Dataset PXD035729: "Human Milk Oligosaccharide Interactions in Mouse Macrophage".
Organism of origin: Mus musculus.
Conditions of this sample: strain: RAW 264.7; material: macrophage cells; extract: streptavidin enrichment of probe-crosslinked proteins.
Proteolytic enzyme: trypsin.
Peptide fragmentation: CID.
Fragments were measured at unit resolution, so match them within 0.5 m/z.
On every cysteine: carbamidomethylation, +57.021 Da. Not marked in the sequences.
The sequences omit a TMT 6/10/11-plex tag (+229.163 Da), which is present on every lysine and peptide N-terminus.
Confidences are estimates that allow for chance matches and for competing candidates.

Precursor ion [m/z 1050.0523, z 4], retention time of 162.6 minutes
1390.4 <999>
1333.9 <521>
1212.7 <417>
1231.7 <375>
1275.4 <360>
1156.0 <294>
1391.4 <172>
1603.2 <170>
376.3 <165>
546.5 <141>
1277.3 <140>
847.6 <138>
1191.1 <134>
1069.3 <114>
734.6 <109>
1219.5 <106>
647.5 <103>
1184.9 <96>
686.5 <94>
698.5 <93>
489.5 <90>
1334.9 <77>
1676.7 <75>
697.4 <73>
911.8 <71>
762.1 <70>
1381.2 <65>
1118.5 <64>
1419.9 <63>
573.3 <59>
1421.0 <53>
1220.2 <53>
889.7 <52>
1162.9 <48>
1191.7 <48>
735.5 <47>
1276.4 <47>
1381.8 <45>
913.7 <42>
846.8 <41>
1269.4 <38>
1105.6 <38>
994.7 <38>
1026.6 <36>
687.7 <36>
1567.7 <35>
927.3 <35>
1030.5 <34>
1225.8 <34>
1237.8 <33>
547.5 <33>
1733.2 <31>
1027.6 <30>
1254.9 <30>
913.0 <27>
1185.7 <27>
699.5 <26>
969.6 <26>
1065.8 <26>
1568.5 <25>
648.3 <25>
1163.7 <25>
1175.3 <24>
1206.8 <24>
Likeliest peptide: ATEPQNCHLIEGLENGSEDIDILPSGLAFISTGLK
Probability correct: 0.99
Modified residues: only the fixed ones
Molecular formula: C178[13C]8H300N44[15N]2O61S
Theoretical neutral mass: 4196.1717 Da
Mass error: +2.0 ppm
Explained intensity: 23%
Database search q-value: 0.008
From protein: Serum paraoxonase/lactonase 3 (Pon3, Q62087)
Protein's organism: Mus musculus
Neutral mass: 4196.180 Da
Order not fixed by the main ion series: A1-P4, Q5-C7, H8-I10, G12-I20, D21-L23, P24-L27
Fragment matches:
376.3,y(1) +K
489.5,y(2) +L
546.5,y(3) +G
647.5,y(4) +T
734.6,y(5) +S
847.6,y(6) +I
994.7,y(7) +F
1065.8,y(8) +A
1419.9,y(12)
1191.1,y(31)³⁺
1030.5,b(7)
697.4,b(10)²⁺ +HLI
762.1,b(11)²⁺ +E
1219.5,b(20)²⁺
1184.9,y(31)-H2O³⁺
547.5,y(3) isotope
648.3,y(4) isotope
735.5,y(5) isotope
1421.0,y(12) isotope